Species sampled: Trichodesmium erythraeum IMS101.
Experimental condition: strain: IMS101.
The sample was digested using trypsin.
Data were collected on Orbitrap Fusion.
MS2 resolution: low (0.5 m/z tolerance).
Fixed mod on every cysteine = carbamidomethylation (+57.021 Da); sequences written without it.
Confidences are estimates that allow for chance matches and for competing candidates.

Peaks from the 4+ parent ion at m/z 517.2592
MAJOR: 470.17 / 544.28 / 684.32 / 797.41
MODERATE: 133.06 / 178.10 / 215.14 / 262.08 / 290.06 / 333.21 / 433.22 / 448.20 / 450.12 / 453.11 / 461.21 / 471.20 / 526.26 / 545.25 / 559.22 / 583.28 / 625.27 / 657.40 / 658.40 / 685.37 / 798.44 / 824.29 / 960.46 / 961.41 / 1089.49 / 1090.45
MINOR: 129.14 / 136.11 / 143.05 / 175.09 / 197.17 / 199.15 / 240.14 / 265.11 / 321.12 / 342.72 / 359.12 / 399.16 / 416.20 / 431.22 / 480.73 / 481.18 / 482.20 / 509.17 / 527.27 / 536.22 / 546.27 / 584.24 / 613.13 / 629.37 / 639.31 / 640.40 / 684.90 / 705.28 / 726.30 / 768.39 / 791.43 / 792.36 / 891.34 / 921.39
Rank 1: KQSSLICCEYITLHGTR [0.99]
PTMs: only the fixed ones
Theoretical neutral mass: 2065.0085 Da
Share of listed intensity explained: 55%
Bonds covered: 13 of 16
Order taken from the database: K1-Q2, G15-T16
Peaks accounted for: 684.32 y6; 544.28 b5; 797.41 y7; 470.17 y4; 960.46 y8; 583.28 y5; 657.40 b6; 333.21 y3; 961.41 y8 iso1; 526.26 b5-H2O; 798.44 y7 iso1; 1089.49 y9; 471.20 y4 iso1; 658.40 b6 iso1; 625.27 y10^2+; 136.11 immonium Y; 399.16 y7^2+; 342.72 y6^2+; 431.22 b4; 129.14 b2^2+; 705.28 y11^2+; 584.24 y5 iso1; 175.09 y1; 629.37 a6; 639.31 b6-H2O